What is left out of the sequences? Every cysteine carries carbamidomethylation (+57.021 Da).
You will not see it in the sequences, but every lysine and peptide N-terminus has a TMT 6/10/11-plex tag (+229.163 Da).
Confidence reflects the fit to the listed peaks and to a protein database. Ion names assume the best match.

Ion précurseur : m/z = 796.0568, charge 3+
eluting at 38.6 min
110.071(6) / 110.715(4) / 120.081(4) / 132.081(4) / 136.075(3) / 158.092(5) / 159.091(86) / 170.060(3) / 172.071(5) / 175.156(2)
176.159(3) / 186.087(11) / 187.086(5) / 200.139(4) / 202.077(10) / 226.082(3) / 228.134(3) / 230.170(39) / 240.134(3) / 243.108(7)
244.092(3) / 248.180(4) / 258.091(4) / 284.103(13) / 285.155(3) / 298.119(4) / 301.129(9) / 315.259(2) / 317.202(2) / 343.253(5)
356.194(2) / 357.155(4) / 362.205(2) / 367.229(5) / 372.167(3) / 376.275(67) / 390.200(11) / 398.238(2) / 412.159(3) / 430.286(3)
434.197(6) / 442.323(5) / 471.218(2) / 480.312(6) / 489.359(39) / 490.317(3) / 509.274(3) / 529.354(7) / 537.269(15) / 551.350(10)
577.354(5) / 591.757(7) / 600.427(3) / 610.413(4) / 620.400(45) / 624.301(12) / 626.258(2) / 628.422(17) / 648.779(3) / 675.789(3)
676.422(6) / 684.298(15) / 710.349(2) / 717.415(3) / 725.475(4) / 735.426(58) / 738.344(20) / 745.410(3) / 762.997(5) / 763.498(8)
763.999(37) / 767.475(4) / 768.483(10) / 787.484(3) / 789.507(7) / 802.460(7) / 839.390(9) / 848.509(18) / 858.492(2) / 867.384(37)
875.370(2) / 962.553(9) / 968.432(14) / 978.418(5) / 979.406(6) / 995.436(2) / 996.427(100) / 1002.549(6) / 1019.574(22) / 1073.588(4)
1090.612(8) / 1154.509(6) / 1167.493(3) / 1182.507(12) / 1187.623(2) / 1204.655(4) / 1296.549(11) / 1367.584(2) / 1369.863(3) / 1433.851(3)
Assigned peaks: 996.427 b6+; 159.091 W immonium; 376.275 y1+; 735.426 y4+; 620.400 y3+; 230.170 intact tag; 489.359 y2+; 867.384 b5+; 1019.574 y7+; 738.344 b4+; 848.509 y5+; 537.269 b2+; 968.432 a6+; 624.301 b3+; 1182.507 b7+; 186.087 int NA; 390.200 b1+; 1296.549 b8+; 839.390 a5+; 962.553 y6+; 301.129 int WN; 1090.612 y8+; 243.108 int NAG; 979.406 b6-NH3+; 1154.509 a7+; 1002.549 y7-NH3+; 978.418 b6-H2O+; 158.092 int NA-CO; 172.071 int GN; 1204.655 y9+; 120.081 F immonium; 200.139 int NL-CO; 1073.588 y8-NH3+; 372.167 int WNA; 228.134 int NL; 509.274 a2+; 226.082 int NE-H2O; 285.155 int GNL; 717.415 y4-H2O+; 244.092 int NE; 1367.584 b9+; 362.205 a1+; 710.349 a4+; 356.194 int AGNL; 1187.623 y9-NH3+
Proposed peptides:
1. CFSNEEWNAGNLDMLK | 0.99
Mods: only the fixed ones | Matched intensity: 71% | Cleavages seen: 15 of 15 | Neutral mass: 2385.149 Da | Stretches of unproven order: none

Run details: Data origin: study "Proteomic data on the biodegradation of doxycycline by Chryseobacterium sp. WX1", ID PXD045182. Taxonomy: Chryseobacterium sp. P567. Experimental condition: strain: WX1; material: cells; time: 24 h; medium: doxycycline degradation medium. Digestion enzyme: trypsin. Mass spectrometer: Orbitrap Exploris 480. Fragmentation method: HCD.